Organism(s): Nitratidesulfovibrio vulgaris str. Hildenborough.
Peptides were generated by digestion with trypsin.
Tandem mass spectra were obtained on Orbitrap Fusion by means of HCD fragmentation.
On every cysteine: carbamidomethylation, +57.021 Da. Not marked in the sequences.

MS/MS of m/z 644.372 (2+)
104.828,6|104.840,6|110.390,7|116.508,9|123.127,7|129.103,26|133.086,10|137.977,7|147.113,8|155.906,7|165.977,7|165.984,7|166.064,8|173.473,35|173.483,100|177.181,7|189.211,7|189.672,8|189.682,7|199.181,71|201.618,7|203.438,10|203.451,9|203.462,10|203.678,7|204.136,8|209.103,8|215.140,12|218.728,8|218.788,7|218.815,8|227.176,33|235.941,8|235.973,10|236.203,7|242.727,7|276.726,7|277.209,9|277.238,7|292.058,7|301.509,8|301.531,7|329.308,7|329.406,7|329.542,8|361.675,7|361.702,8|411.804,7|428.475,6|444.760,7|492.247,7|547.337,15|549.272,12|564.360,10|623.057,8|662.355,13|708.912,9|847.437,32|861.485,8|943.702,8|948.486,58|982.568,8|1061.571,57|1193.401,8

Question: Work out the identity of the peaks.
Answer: 129.103 y1-H2O+; 147.113 y1+; 199.181 a2+; 227.176 b2+; 492.247 y4+; 549.272 y5+; 662.355 y6+; 847.437 y8+; 948.486 y9+; 1061.571 y10+

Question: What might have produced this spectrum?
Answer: LILTGQLGDVMK (99%)

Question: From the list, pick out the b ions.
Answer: b2.